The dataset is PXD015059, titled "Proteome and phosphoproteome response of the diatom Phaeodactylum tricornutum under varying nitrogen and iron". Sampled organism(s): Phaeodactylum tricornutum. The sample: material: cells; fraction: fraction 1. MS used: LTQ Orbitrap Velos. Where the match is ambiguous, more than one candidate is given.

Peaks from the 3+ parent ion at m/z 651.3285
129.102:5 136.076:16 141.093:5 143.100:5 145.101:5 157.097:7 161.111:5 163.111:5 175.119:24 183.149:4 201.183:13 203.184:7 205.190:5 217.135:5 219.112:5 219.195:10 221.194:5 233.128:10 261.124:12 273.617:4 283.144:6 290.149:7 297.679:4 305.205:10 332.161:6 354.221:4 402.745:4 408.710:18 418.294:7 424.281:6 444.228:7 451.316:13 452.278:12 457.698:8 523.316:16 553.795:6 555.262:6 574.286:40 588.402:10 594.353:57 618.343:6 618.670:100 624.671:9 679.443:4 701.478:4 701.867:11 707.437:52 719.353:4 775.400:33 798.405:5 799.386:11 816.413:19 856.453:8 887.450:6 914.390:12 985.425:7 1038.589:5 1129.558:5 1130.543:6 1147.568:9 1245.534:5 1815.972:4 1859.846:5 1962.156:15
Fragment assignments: 136.076 imm Y, 175.119 y1, 233.128 internal PY-CO, 261.124 internal PY, 290.149 y2, 332.161 internal PYA, 408.710 y7-H3PO4^2, 424.281 a1, 444.228 y8-H3PO4^2, 452.278 b1, 457.698 y7^2, 523.316 b2, 574.286 y10-H3PO4^2, 594.353 b3, 618.670 precursor-H3PO4^3, 679.443 a4, 701.867 y13-H3PO4^2, 707.437 b4, 719.353 y6-H3PO4, 816.413 y7-H3PO4, 887.450 y8-H3PO4, 914.390 y7, 985.425 y8, 1038.589 b7, 1147.568 y10-H3PO4, 1245.534 y10
Call: (itraq8)-FAALPYAPFGRS(ph)DR (99%)
Chemical formula: C80[13C]7H131N23[15N]O25P
Share of listed intensity explained: 63%
Bond coverage: 8 of 13
Residues whose order the peaks leave open: P5-Y6, P8-S12